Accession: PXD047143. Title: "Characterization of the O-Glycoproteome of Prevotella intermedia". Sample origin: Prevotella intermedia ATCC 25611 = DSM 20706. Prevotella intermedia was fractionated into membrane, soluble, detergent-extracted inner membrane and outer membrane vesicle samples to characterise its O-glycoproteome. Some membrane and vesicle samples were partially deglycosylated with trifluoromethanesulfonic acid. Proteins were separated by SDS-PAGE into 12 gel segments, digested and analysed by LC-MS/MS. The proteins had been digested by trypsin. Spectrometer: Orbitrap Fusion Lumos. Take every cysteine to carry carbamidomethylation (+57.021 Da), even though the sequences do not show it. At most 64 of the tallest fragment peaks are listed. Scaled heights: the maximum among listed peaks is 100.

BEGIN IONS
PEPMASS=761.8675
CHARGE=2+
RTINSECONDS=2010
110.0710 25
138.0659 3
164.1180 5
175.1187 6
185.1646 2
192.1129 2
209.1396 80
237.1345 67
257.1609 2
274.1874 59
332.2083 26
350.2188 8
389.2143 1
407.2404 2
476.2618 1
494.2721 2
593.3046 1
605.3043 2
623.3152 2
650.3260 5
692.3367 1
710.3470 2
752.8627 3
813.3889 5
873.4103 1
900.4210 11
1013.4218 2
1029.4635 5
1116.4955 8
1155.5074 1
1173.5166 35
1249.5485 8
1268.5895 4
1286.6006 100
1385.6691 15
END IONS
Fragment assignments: 175.1187 (y1) | 274.1874 (y2) | 389.2143 (y3) | 593.3046 (y5) | 650.3260 (y6) | 813.3889 (y7) | 900.4210 (y8) | 1029.4635 (y9) | 1116.4955 (y10) | 1173.5166 (y11) | 1286.6006 (y12) | 1385.6691 (y13) | 237.1345 (b2) | 350.2188 (b3) | 407.2404 (b4) | 494.2721 (b5) | 623.3152 (b6) | 710.3470 (b7) | 873.4103 (b8) | 1249.5485 (b12) | 257.1609 (y2-17) | 1155.5074 (y11-18) | 1268.5895 (y12-18) | 332.2083 (b3-18) | 476.2618 (b5-18) | 605.3043 (b6-18) | 692.3367 (b7-18) | 209.1396 (a2) | 752.8627 (parent-18^2+) | 110.0710 (H immonium)
Candidate: HVLGSESYGGFDVR (99%)
Molecular formula: C67H99N19O22
Share of listed intensity explained: 97%
Bond coverage: 12 of 13
Measured neutral mass: 1521.720 Da
Order not shown by the fragments: G10-F11